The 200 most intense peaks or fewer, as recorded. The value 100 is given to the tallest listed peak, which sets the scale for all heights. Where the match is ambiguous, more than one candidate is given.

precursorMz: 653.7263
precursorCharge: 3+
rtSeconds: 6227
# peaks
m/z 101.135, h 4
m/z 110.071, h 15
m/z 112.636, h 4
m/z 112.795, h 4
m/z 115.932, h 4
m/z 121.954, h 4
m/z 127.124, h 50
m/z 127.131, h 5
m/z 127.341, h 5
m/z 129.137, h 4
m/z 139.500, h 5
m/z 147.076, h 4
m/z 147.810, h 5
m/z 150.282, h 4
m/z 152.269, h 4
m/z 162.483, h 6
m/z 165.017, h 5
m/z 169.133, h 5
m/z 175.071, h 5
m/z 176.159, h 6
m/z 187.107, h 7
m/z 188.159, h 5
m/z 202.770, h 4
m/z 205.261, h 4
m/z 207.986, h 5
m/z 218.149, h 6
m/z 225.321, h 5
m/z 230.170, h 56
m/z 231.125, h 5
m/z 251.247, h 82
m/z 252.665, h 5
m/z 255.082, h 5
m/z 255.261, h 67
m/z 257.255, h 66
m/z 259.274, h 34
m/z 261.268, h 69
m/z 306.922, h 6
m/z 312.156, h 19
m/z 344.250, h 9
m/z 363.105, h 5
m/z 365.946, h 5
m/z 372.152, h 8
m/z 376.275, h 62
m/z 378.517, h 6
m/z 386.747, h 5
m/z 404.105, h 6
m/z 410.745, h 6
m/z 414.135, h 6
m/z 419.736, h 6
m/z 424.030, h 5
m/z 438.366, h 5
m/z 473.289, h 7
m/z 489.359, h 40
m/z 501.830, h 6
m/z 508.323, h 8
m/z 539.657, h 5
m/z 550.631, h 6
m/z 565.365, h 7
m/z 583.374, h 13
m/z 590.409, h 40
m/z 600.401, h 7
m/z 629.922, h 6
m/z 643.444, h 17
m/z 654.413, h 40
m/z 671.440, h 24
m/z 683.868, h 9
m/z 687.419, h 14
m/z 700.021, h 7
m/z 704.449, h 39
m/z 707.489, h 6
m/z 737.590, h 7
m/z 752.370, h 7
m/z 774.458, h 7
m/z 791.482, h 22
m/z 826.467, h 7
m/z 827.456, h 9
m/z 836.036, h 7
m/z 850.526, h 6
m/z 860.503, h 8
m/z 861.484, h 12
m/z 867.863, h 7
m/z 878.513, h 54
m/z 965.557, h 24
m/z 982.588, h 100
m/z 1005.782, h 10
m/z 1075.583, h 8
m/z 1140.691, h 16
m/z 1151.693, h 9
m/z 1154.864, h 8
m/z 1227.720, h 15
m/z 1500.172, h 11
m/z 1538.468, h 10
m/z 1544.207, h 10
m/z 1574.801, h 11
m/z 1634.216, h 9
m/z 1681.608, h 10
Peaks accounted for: 376.275 y(1); 489.359 y(2); 590.409 y(3); 704.449 y(4); 791.482 y(5); 878.513 y(6); 600.401 b(3); 671.440 b(4); 982.588 b(7); 687.419 y(4)-NH3; 774.458 y(5)-NH3; 860.503 y(6)-H2O; 861.484 y(6)-NH3; 1075.583 y(8)-NH3; 583.374 b(3)-NH3; 850.526 b(6)-NH3; 965.557 b(7)-NH3; 643.444 a(4); 312.156 int. PVD; 230.170 whole tag; 127.124 reporter; 127.131 reporter; 129.137 reporter
Peptide matches: {"[+229.1629]-RLTAPVDVSSNTLK[+229.1629]": 0.99}
Modifications: a TMT 6/10/11-plex tag on the N-terminus and a TMT 6/10/11-plex tag on K14 | Monoisotopic mass: 1958.1566 Da | Precursor error: +0.2 ppm | Bond coverage: 9 of 13 | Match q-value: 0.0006 | Source protein: LTD domain-containing protein (MGAL_10B025541, A0A8B6BUK4) | Measured neutral mass: 1958.157 Da | Residues the ladder does not order: R1-T3, P5-D7

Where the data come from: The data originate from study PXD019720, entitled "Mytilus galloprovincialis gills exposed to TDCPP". The biological material was derived from Mytilus galloprovincialis. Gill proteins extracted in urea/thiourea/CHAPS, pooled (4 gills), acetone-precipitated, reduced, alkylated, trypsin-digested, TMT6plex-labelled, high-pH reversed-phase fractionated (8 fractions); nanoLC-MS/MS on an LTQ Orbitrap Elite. Conditions of this sample: run type: fraction series; material: gills; mixed conditions: control, solvent control (acetone) and TDCPP 10 µg/L at 7 and 28 days; extract: high pH reversed-phase peptide fraction; fraction: fraction 7. Enzymatic digestion was performed using trypsin. The spectra were recorded on LTQ Orbitrap Elite.